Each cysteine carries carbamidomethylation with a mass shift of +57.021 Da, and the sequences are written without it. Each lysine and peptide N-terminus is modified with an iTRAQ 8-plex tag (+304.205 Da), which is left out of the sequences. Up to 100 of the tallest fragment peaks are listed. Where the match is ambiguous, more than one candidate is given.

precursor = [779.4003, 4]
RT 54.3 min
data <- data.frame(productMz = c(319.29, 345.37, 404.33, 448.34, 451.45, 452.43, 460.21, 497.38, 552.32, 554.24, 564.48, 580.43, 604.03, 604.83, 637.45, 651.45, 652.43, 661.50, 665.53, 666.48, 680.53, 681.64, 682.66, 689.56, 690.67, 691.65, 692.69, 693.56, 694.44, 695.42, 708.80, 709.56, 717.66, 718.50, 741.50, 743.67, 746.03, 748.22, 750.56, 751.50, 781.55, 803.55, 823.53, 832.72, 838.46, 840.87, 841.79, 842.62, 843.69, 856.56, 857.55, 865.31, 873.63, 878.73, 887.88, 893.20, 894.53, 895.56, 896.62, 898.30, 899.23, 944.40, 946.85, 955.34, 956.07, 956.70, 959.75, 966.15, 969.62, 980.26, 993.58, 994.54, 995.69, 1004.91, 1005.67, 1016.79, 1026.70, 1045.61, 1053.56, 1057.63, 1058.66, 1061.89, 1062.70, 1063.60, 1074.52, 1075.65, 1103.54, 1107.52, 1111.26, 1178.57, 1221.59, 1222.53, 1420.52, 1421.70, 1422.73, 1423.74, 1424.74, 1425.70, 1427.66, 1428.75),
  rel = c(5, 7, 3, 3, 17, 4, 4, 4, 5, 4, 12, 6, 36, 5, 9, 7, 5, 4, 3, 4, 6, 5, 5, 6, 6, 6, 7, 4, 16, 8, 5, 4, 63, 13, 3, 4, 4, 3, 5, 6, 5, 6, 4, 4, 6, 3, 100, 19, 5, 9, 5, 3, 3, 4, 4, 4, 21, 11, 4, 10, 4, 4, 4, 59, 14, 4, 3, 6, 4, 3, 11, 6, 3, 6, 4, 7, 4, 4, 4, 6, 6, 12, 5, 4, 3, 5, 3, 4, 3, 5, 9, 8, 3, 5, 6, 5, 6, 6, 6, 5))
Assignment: GSDCGIVNVNIPTSGAEIGGAFGGEK (99%)
PTMs: only the fixed ones | Calculated monoisotopic mass: 3113.5913 Da | Precursor error: -6.2 ppm | Intensity explained: 49% | Bonds covered: 12 of 25 | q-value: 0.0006
Peak identities: 451.45 y1 | 452.43 y1 isotope | 564.48 b3 | 580.43 y2 | 604.03 b9++ | 637.45 y3 | 694.44 y4 | 695.42 y4 isotope | 717.66 b11++ | 823.53 y5-H2O | 841.79 y15++ | 894.53 b6 | 898.30 y16++ | 955.34 y17++ | 969.62 y7 | 993.58 b7 | 994.54 b7 isotope | 1026.70 y8 | 1061.89 y19++ | 1111.26 y20++

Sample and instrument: Sample source (organism): Rattus rattus. Sample details: material: INS-1E insulinoma cells; strain: INS-1E. Digestion enzyme: trypsin. Fragmentation: CID; instrument: LTQ Orbitrap Velos. Expect fragment mass errors of up to 0.5 m/z.